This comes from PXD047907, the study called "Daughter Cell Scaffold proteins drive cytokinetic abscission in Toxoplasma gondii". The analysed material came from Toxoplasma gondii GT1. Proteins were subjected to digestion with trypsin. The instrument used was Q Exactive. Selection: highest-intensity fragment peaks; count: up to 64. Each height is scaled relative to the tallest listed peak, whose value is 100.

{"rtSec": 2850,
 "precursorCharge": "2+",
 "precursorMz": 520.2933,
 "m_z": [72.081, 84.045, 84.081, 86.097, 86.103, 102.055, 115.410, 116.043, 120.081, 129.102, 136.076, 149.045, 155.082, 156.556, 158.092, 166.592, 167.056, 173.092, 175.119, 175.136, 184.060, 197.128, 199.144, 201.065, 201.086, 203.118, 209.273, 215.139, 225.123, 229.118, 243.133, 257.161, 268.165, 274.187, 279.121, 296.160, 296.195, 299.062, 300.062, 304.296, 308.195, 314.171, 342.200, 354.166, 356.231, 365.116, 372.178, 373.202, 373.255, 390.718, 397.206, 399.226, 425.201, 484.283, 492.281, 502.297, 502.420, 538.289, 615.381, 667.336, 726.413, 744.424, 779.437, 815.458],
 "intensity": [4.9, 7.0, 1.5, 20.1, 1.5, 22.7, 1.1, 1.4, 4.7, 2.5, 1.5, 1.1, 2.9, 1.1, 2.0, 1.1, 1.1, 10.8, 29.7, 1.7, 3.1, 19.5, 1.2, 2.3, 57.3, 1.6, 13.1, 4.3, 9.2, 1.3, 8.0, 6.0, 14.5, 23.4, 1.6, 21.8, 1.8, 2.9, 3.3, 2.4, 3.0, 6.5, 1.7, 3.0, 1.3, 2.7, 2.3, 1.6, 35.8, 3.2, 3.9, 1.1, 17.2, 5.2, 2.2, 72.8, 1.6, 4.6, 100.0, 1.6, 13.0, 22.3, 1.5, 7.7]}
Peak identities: imm. V 72.081 | a1 84.045 | imm. L/I 86.097 | imm. E 102.055 | y1-NH3 158.092 | int. AE-CO 173.092 | y1 175.119 | a2 197.128 | int. VV 199.144 | int. AE 201.086 | int. EL-CO 215.139 | b2 225.123 | int. EV 229.118 | int. EL 243.133 | y2-NH3 257.161 | a3 268.165 | y2 274.187 | b3 296.160 | y5^2 308.195 | int. LAE 314.171 | int. LEV 342.200 | int. ELE-H2O 354.166 | y3-NH3 356.231 | int. ELE 372.178 | y3 373.255 | a4 397.206 | y7-H2O^2 399.226 | b4 425.201 | y4-H2O 484.283 | y4 502.297 | b5 538.289 | y5 615.381 | y6-H2O 726.413 | y6 744.424 | y7 815.458
Best candidate: [Gln->pyro-Glu]-QLAELEVVR (0.99)
Molecular formula: C46H78N12O15 | Precursor error: +1.0 ppm | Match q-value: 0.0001 | Protein match: Hexokinase (HXK, Q969A8) | Residues: 12-20 | Organism: Toxoplasma gondii | Observed mass: 1038.572 Da | Residues whose order the peaks leave open: Q1-L2